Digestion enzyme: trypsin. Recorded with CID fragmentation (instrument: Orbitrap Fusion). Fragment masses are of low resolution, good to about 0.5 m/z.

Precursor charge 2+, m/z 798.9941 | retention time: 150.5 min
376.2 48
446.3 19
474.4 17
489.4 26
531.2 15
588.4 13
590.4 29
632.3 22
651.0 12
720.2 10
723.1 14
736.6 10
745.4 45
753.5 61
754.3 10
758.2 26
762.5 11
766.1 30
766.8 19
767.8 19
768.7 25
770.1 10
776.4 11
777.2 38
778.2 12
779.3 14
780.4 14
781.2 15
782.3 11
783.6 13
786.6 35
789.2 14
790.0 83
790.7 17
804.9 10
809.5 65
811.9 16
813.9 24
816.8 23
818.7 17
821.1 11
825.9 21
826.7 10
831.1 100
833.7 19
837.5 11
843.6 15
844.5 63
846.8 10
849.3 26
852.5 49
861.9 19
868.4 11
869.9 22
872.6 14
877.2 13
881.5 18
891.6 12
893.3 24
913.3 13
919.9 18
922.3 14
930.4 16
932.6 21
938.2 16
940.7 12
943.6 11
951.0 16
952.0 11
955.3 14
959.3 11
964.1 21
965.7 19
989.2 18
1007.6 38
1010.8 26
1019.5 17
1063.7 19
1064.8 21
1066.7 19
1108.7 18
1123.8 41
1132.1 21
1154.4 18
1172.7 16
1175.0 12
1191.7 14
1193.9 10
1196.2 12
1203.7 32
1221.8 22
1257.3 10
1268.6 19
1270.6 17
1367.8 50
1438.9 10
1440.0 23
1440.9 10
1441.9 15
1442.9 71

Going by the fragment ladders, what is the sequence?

Precursor record: m/z 798.9941 | charge 2+ | neutral mass 1595.974 Da.

y series, read from the C-terminus, beginning at water plus a proton (19.018):
y1 376.2: +357.2 = K(+229.16)
y2 489.4: +113.2 = L/I
y3 590.4: +101.0 = T
y4 753.5: +163.1 = Y
y5 852.5: +99.0 = V
y6 965.7: +113.2 = L/I
y7 1066.7: +101.0 = T
y8 1123.8: +57.1 = G
From the final y ion to the full peptide (MH+): 473.2 = a gap, perhaps D + E, or F + P, or L/I + M, or M(+15.99) + P, after taking off the terminal +229.16

The b series is read from the N-terminus and starts from a proton (1.007):
b2 474.4: +473.4 = a gap, perhaps D + E, or F + P, or L/I + M, or M(+15.99) + P, after taking off the terminal +229.16
b3 531.2: +56.8 = G
b4 632.3: +101.1 = T
b5 745.4: +113.1 = L/I
b6 844.5: +99.1 = V
b7 1007.6: +163.1 = Y
b8 1108.7: +101.1 = T
From the last b ion to the whole peptide (MH+ - H2O): 470.3 = a gap, perhaps K(+229.16) + L/I

These singly charged ions give only part of the sequence: {473.4}GTLVYTLK[TMT6plex]. I and L are not distinguished.

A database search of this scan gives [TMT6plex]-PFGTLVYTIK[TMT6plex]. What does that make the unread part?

473.4 Da is [TMT6plex]-PF, whose residues add up to 473.284.
Whole peptide: calculated 1595.969 Da, measured 1595.974.

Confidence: near certain
Assignments:
  376.2 y1
  446.3 a2
  474.4 b2
  489.4 y2
  531.2 b3
  590.4 y3
  632.3 b4
  745.4 b5
  753.5 y4
  754.3 y4 M+1
  790.0 precursor-18^2
  844.5 b6
  852.5 y5
  965.7 y6
  1007.6 b7
  1066.7 y7
  1108.7 b8
  1123.8 y8
  1203.7 b9-18